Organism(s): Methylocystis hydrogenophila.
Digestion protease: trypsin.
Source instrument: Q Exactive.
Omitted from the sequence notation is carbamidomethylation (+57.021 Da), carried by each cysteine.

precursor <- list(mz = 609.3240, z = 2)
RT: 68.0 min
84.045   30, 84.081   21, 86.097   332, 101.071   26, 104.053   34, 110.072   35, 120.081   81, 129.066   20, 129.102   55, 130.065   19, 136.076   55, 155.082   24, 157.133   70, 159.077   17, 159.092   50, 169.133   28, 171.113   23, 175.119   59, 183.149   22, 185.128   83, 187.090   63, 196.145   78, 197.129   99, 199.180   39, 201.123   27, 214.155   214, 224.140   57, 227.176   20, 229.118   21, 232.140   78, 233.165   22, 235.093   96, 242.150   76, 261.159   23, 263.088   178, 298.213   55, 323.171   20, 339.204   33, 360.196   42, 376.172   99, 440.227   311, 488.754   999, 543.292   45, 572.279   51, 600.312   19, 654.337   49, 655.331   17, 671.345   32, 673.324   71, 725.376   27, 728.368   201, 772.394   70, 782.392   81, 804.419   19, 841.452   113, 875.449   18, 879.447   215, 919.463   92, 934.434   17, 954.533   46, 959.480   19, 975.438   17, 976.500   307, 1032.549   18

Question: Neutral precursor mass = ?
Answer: 1216.633 Da, which is the difference m/z − 1.00728 multiplied by 2.

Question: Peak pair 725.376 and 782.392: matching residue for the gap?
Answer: Observed difference: 57.016. Matching residue: glycine (G). Residue mass: 57.021.

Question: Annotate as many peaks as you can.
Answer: 84.045 imm. Q-NH3, 86.097 imm. L/I, 101.071 a1, 120.081 imm. F, 129.066 int(GA), 155.082 int(PG), 175.119 y1, 214.155 a2, 224.140 b2-H2O, 242.150 b2, 323.171 int(PPGA), 339.204 b3, 440.227 y9++, 488.754 y10++, 654.337 y6, 725.376 y7, 782.392 y8, 879.447 y9, 959.480 y10-NH3, 976.500 y10

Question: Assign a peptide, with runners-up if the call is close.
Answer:
- QLPPGAGFAGFR | 99%

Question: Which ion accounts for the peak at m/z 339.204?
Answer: m/z 339.204 is b3: the first 3 residues (QLP), charge 1+.

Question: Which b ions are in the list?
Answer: b2 and b3.